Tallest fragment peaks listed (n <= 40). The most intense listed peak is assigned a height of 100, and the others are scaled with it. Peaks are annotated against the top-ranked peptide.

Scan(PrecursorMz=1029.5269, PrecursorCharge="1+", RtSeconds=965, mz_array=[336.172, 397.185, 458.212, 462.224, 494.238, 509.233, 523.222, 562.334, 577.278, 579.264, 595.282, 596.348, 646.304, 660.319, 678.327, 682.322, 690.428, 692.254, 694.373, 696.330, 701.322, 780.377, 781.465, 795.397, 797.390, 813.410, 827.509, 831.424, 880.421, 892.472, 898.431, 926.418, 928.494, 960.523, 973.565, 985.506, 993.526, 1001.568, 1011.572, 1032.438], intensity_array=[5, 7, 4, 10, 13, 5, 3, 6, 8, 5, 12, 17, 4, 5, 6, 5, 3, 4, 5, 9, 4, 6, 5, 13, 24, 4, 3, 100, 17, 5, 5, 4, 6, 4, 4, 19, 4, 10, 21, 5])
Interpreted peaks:
  694.373 y7
  831.424 y8 +H
  928.494 y9 +P
  336.172 b3 +TPH
  494.238 b5 +SA
  595.282 b6 +T
  696.330 b7 +T
  797.390 b8 +T
  898.431 b9 +T
  813.410 y8-H2O
  577.278 b6-H2O
  678.327 b7-H2O
  880.421 b9-H2O
  397.185 internal HSAT
Match: TPHSATTTTL (99%)
Mods: none
Elemental formula: C43H72N12O17
Calculated monoisotopic mass: 1028.5138 Da
Mass error: +5.6 ppm
Explained intensity: 55%
Bond coverage: 8 of 9
Source protein: Probable maltase-glucoamylase 2 (MGAM2, Q2M2H8)
Organism: Homo sapiens

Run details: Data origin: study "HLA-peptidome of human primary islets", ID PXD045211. Sample from Homo sapiens. The study asks how interferon-alpha changes the HLA class I peptide repertoire presented by pancreatic beta cells, relevant to type 1 diabetes. This dataset holds the validation arm: HLA-I-bound peptides eluted from untreated primary human islet preparations from two non-diabetic donors, each injected twice. The peptides went into the measurement without being digested by a protease. Run on timsTOF SCP.